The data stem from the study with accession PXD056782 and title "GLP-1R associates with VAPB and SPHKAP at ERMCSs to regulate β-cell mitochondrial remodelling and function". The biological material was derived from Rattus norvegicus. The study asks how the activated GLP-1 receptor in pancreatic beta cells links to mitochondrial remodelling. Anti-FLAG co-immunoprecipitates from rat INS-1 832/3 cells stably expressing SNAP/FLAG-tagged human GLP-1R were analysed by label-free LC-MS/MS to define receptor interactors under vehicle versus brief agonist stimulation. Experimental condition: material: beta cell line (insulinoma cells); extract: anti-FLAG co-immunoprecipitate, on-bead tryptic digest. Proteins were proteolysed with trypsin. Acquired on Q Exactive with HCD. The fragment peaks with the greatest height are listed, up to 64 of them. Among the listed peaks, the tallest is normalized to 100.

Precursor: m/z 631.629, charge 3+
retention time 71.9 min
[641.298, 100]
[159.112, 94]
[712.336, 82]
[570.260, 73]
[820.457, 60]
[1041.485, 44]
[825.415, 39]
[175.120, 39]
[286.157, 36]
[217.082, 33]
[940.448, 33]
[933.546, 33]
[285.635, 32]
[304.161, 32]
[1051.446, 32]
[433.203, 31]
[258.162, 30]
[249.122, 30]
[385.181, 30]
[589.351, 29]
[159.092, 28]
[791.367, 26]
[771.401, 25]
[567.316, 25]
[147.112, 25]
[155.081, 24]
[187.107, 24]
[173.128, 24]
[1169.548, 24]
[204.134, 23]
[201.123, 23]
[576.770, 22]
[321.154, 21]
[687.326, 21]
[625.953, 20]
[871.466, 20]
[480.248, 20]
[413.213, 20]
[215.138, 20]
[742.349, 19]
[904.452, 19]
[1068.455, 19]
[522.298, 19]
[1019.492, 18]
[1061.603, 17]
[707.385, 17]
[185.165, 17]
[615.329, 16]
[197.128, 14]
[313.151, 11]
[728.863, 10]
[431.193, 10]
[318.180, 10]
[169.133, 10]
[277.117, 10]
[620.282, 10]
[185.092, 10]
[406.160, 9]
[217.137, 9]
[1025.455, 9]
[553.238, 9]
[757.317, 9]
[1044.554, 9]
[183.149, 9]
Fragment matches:
mz,ion
175.120,y1 +R
304.161,y2 +E
433.203,y3 +E
570.260,y4 +H
285.635,y4 2+
641.298,y5 +A
321.154,y5 2+
712.336,y6 +A
825.415,y7 +L
413.213,y7 2+
940.448,y8 +D
1041.485,y9 +T
1169.548,y10 +Q
1068.455,b8
553.238,y4-NH3
277.117,y4-NH3 2+
576.770,y10-NH3 2+
431.193,b3-NH3
1051.446,b8-NH3
625.953,parent-NH3 3+
217.082,int TD
406.160,int FEE
Possible sequences: {"[Carbamyl]-KFEEFQTDLAAHEER": "fairly confident"}
Mods: carbamylation on the N-terminus | Molecular formula: C82H121N23O29 | Calculated monoisotopic mass: 1891.8701 Da | Share of listed intensity explained: 44% | Backbone bonds with an ion: 10 of 14 | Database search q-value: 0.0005 | Measured neutral mass: 1891.865 Da | Stretches of unproven order: K1-F5